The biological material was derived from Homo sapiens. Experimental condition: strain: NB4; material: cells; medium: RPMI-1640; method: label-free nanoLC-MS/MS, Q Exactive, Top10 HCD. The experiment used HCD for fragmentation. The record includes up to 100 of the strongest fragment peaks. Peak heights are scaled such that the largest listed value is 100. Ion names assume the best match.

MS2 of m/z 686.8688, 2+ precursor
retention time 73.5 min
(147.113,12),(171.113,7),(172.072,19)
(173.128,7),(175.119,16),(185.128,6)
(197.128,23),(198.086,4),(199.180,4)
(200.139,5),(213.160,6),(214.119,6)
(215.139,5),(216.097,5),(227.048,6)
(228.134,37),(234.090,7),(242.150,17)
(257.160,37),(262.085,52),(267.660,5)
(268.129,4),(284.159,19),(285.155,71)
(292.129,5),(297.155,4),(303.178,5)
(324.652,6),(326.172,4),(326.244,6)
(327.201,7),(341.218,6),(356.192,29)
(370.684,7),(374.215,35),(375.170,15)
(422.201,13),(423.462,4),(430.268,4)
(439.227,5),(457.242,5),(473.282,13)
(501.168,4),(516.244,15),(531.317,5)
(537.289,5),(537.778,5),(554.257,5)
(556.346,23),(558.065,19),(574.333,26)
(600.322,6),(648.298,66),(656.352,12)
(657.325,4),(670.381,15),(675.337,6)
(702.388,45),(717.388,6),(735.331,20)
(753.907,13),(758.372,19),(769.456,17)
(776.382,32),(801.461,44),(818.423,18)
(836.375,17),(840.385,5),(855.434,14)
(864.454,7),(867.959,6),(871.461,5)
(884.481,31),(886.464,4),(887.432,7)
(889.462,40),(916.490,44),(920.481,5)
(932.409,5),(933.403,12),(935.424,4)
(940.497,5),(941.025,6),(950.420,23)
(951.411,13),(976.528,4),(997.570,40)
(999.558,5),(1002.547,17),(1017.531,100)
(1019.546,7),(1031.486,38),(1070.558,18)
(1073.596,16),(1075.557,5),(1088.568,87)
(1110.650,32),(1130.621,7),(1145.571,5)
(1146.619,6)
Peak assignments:
- 175.119: y1
- 303.178: y2
- 374.215: y3
- 473.282: y4
- 574.333: y5
- 702.388: y6
- 801.461: y7
- 916.490: y8
- 1017.531: y9
- 1088.568: y10
- 172.072: b2
- 285.155: b3
- 356.192: b4
- 457.242: b5
- 1070.558: b11
- 439.227: b5-H2O
- 554.257: b6-H2O
- 257.160: a3
- 242.150: internal GLA
Putative peptide: [Carbamyl]-AGLATDVQTVAQR
P(correct): 0.90
Close rivals: none found
Mods: carbamylation on the N-terminus | Calculated monoisotopic mass: 1371.7106 Da | Mass error: +9.0 ppm | Bond coverage: 11 of 12 | Taxon: Homo sapiens | Stretches of unproven order: A1-G2
Probable co-eluting peptide: TC[Carbamidomethyl]ILDVNPQALK/2 at m/z 686.37, with y1 147.113, b2 262.085, b3 375.170, y5 556.346, y7 769.456, y8 884.481, y9 997.570, y10 1110.650